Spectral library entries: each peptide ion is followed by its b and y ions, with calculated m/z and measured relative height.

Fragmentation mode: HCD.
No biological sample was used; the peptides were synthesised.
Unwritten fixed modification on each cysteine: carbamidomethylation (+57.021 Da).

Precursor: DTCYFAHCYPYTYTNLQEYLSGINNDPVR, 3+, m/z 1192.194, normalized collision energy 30
175.119; 150 "y_1" | 371.240; 859 "y_3" | 377.113; 60 "b_3" | 486.267; 80 "y_4" | 540.176; 30 "b_4"
600.310; 110 "y_5" | 658.247; 30 "b_10++" | 714.353; 450 "y_6" | 790.303; 60 "b_12++" | 827.437; 130 "y_7"
884.458; 729 "y_8" | 895.340; 30 "b_7" | 922.358; 20 "b_14++" | 971.490; 999 "y_9" | 1035.922; 180 "b_16++"
1055.371; 180 "b_8" | 1084.575; 420 "y_10" | 1164.472; 60 "b_18++" | 1218.434; 440 "b_9" | 1247.638; 390 "y_11"
1376.680; 260 "y_12" | 1478.550; 140 "b_11" | 1504.739; 160 "y_13" | 1579.598; 60 "b_12" | 1742.661; 30 "b_13"

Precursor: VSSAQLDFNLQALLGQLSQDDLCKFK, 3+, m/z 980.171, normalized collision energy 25
147.113; 30 "y_1" | 187.108; 50 "b_2" | 274.140; 30 "b_3" | 294.181; 30 "y_2" | 345.177; 60 "b_4"
422.276; 20 "y_3" | 473.235; 100 "b_5" | 570.771; 30 "y_9++" | 582.307; 30 "y_4" | 586.320; 70 "b_6"
627.313; 30 "y_10++" | 691.343; 20 "y_11++" | 695.391; 40 "y_5" | 701.346; 40 "b_7" | 719.853; 70 "y_12++"
776.395; 60 "y_13++" | 810.418; 40 "y_6" | 832.937; 40 "y_14++" | 848.415; 20 "b_8" | 868.456; 80 "y_15++"
925.445; 30 "y_7" | 932.485; 140 "y_16++" | 989.027; 130 "y_17++" | 1046.049; 270 "y_18++" | 1053.503; 20 "y_8"
1075.542; 70 "b_10" | 1119.583; 360 "y_19++" | 1140.535; 120 "y_9" | 1177.096; 999 "y_20++" | 1233.639; 829 "y_21++"
1253.620; 50 "y_10" | 1274.638; 20 "b_12" | 1297.668; 300 "y_22++" | 1333.186; 110 "y_23++" | 1376.702; 130 "y_24++"
1381.678; 30 "y_11" | 1387.722; 20 "b_13" | 1396.700; 20 "b_25++" | 1420.218; 60 "y_25++" | 1438.699; 160 "y_12"
1551.784; 70 "y_13" | 1664.868; 30 "y_14" | 1735.905; 30 "y_15"

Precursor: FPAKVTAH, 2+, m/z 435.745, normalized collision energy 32
156.077; 569 "y_1" | 227.114; 110 "y_2" | 245.128; 110 "b_2" | 278.166; 40 "y_5++" | 313.685; 40 "y_6++"
316.166; 30 "b_3" | 328.162; 180 "y_3" | 362.211; 999 "y_7++" | 427.230; 190 "y_4" | 444.261; 20 "b_4"
543.329; 20 "b_5" | 555.325; 270 "y_5" | 626.362; 400 "y_6" | 644.377; 10 "b_6" | 715.414; 40 "b_7"
723.415; 150 "y_7"

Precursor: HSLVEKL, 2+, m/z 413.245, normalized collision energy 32
132.102; 260 "y_1" | 225.098; 999 "b_2" | 260.197; 380 "y_2" | 338.182; 629 "b_3" | 347.698; 130 "b_6++"
389.239; 120 "y_3" | 437.251; 709 "b_4" | 488.308; 90 "y_4" | 566.293; 500 "b_5" | 601.392; 70 "y_5"
688.424; 130 "y_6" | 694.388; 90 "b_6"

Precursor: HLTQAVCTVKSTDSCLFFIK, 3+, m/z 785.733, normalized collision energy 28
147.113; 200 "y_1" | 251.150; 932 "b_2" | 260.197; 233 "y_2" | 325.685; 100 "b_6++" | 352.198; 100 "b_3"
407.265; 133 "y_3" | 551.294; 166 "b_5" | 554.334; 100 "y_4" | 613.322; 100 "b_11++" | 650.362; 300 "b_6"
673.345; 233 "y_11++" | 721.359; 133 "b_13++" | 810.393; 67 "b_7" | 844.890; 67 "b_15++" | 853.418; 100 "y_14++"
902.952; 67 "y_15++" | 911.440; 166 "b_8" | 914.480; 166 "y_7" | 938.471; 133 "y_16++" | 974.966; 100 "b_17++"
1002.500; 100 "y_17++" | 1010.509; 300 "b_9" | 1029.507; 133 "y_8" | 1048.501; 100 "b_18++" | 1053.024; 999 "y_18++"
1109.566; 266 "y_19++" | 1130.555; 133 "y_9" | 1217.587; 533 "y_10" | 1345.682; 166 "y_11"

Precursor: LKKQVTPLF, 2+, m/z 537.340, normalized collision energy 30
166.086; 999 "y_1" | 242.186; 155 "b_2" | 279.170; 119 "y_2" | 349.732; 36 "b_6++" | 370.281; 24 "b_3"
376.223; 606 "y_3" | 398.258; 297 "b_7++" | 454.800; 583 "b_8++" | 477.271; 214 "y_4" | 480.797; 95 "y_8++"
498.340; 48 "b_4" | 597.408; 166 "b_5" | 698.456; 404 "b_6" | 795.509; 95 "b_7" | 832.493; 250 "y_7"
908.593; 155 "b_8"

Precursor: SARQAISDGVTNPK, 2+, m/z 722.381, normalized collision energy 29
147.113; 140 "y_1" | 159.076; 30 "b_2" | 244.166; 999 "y_2" | 315.178; 80 "b_3" | 358.208; 150 "y_3"
459.256; 100 "y_4" | 543.781; 50 "b_11++" | 615.346; 270 "y_6" | 627.357; 130 "b_6" | 817.405; 70 "y_8"
829.416; 529 "b_8" | 886.438; 120 "b_9" | 930.489; 60 "y_9" | 985.506; 250 "b_10" | 1001.526; 50 "y_10"
1086.554; 210 "b_11" | 1129.585; 50 "y_11" | 1200.597; 759 "b_12"

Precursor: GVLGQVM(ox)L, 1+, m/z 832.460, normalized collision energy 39
157.097; 150 "b_2" | 270.181; 400 "b_3" | 279.137; 999 "y_2" | 327.203; 250 "b_4" | 378.206; 689 "y_3"
455.261; 330 "b_5" | 506.264; 40 "y_4" | 554.330; 190 "b_6" | 563.286; 70 "y_5" | 676.370; 90 "y_6"
701.365; 30 "b_7"

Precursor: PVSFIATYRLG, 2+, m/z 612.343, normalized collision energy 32
197.128; 240 "b_2" | 284.160; 180 "b_3" | 345.224; 20 "y_3" | 431.229; 120 "b_4" | 508.288; 50 "y_4"
518.285; 20 "b_9++" | 544.313; 40 "b_5" | 609.336; 140 "y_5" | 680.373; 440 "y_6" | 793.457; 300 "y_7"
940.525; 210 "y_8" | 1027.557; 999 "y_9" | 1126.625; 150 "y_10"

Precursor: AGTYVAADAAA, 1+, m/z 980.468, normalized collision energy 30
230.114; 386 "b_3" | 393.177; 666 "b_4" | 492.245; 999 "b_5" | 563.282; 824 "b_6" | 634.320; 579 "b_7"
749.346; 806 "b_8" | 820.384; 403 "b_9"

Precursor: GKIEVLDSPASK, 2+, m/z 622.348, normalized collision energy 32
147.113; 70 "y_1" | 186.124; 999 "b_2" | 234.145; 190 "y_2" | 299.208; 430 "b_3" | 305.182; 40 "y_3"
402.235; 549 "y_4" | 428.250; 200 "b_4" | 489.267; 539 "y_5" | 527.319; 170 "b_5" | 593.838; 60 "y_11++"
604.294; 360 "y_6" | 640.403; 60 "b_6" | 717.378; 629 "y_7" | 755.430; 70 "b_7" | 816.446; 549 "y_8"
842.462; 40 "b_8" | 945.489; 849 "y_9" | 1010.552; 40 "b_10" | 1058.573; 609 "y_10" | 1097.584; 20 "b_11"

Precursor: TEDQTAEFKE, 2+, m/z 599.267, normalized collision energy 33
148.060; 100 "y_1" | 231.098; 999 "b_2" | 276.155; 450 "y_2" | 346.124; 270 "b_3" | 423.224; 480 "y_3"
474.183; 70 "b_4" | 552.266; 180 "y_4" | 575.231; 40 "b_5" | 623.304; 240 "y_5" | 646.268; 20 "b_6"
724.351; 270 "y_6" | 775.310; 20 "b_7" | 852.410; 110 "y_7" | 967.437; 559 "y_8" | 1096.479; 60 "y_9"

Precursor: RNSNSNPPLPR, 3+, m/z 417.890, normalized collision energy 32
175.119; 80 "y_1" | 236.617; 10 "b_4++" | 241.658; 70 "y_4++" | 271.151; 70 "b_2" | 272.172; 150 "y_2"
280.133; 20 "b_5++" | 290.184; 340 "y_5++" | 358.183; 130 "b_3" | 385.256; 80 "y_3" | 472.226; 310 "b_4"
482.309; 999 "y_4" | 559.258; 260 "b_5" | 579.361; 619 "y_5" | 673.301; 300 "b_6" | 693.404; 20 "y_6"